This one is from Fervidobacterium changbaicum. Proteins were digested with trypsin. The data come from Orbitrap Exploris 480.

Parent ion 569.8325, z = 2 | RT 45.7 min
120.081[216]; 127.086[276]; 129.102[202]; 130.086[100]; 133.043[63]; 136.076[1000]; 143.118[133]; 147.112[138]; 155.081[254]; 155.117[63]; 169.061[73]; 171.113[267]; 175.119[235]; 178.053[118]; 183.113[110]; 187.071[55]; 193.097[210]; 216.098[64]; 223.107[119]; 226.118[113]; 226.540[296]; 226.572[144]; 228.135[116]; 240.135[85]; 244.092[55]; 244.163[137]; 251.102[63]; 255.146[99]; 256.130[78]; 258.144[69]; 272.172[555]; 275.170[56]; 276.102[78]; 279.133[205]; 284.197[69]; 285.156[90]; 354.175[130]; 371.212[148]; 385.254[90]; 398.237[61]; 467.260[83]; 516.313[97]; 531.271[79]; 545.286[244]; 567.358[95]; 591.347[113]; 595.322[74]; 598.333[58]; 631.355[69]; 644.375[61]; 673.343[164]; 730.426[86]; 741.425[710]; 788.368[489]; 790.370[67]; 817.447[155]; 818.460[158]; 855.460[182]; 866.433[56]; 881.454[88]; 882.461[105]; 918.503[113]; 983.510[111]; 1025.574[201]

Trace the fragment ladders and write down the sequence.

Precursor neutral mass is 1137.650 Da (m/z 569.8325, charge state 2+).

y series | from C-terminus | start H2O + H+ (19.018):
y1 147.112: +128.094 = K
y2 275.170: +128.058 = Q
y4 516.313: +241.143 = a gap consistent with L/I + Q
y5 644.375: +128.062 = Q
y6 741.425: +97.050 = P
y7 855.460: +114.035 = N
y9 1025.574: +170.114 = a gap consistent with A + V, or G + L/I
Last y -> MH+ (whole peptide): 113.08 = L/I

From the N-terminus, the b series, with one proton (1.007) as its origin:
b2 171.113: +170.106 = a gap consistent with A + V, or G + L/I
b3 284.197: +113.084 = L/I
b4 398.237: +114.040 = N

From b 171.113, y 1025.574 and the neutral mass: 57.02 = G

Result: LGLNPQ(241.143 Da)QK, incomplete where a mass is shown. L stands for leucine or isoleucine, which have the same mass.

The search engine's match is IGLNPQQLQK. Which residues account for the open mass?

QL weighs 241.143, for the gap of 241.143.
Whole peptide: calculated 1137.651 Da, measured 1137.650.

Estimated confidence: firm, 99%
Peaks accounted for:
y1-H2O	129.10
y1-NH3	130.09
a2	143.12
y1	147.11
b2	171.11
y2-NH3	258.14
y2	275.17
b3	284.20
int(GLN)	285.16
int(PQQ)	354.18
y6²⁺	371.21
b4	398.24
int(PQQL)	467.26
y4	516.31
int(PQQLQ)	595.32
y5	644.38
y6	741.43
y7	855.46
y9	1025.57